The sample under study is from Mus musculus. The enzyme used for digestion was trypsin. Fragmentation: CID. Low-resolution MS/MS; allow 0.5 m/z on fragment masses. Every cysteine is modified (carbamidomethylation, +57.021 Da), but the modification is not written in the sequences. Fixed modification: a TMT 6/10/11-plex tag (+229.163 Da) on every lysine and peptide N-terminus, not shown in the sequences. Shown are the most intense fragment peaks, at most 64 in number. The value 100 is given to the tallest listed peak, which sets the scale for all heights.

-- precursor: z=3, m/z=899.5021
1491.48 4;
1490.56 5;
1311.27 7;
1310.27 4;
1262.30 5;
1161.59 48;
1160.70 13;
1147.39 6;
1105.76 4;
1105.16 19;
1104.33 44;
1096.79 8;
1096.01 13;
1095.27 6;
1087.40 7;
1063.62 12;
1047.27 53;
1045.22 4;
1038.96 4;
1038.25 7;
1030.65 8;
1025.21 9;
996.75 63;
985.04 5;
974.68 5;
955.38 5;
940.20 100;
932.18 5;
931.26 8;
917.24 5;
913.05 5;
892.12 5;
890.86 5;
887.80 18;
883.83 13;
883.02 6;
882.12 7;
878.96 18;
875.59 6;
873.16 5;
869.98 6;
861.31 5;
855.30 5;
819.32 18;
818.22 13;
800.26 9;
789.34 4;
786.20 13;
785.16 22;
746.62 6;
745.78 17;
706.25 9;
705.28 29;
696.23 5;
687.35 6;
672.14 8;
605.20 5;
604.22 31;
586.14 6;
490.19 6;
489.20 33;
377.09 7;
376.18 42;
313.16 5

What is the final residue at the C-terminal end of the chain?
That is lysine (K).

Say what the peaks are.
y(1) +K at 376.18, y(2) +L at 489.20, y(3) +D at 604.22, y(4) +T at 705.28, y(5) +L at 818.22, b(5) at 672.14, b(6) +L at 785.16, b(11)++ at 696.23, b(12) +V at 1490.56, b(12)++ at 745.78, b(13)++ +F at 819.32, b(14)++ +Q at 883.83, b(15)++ +L at 940.20, b(16)++ +L at 996.75, b(17)++ +T at 1047.27, b(18)++ +D at 1104.33, b(19)++ +L at 1161.59, y(3)-H2O at 586.14, y(13)-H2O++ at 890.86, b(18)-H2O++ or b(18)-NH3++ at 1096.01, y(1) iso1 at 377.09, y(2) iso1 at 490.19, y(3) iso1 at 605.20, y(4) iso1 at 706.25, b(6) iso1 at 786.20, b(12) iso1 at 1491.48

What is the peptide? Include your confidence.
DANAALLSNYEVFQLLTDLK (high, 99%)

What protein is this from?
DNA-directed RNA polymerase III subunit RPC9 (Crcp, O35427), residues 5 to 24.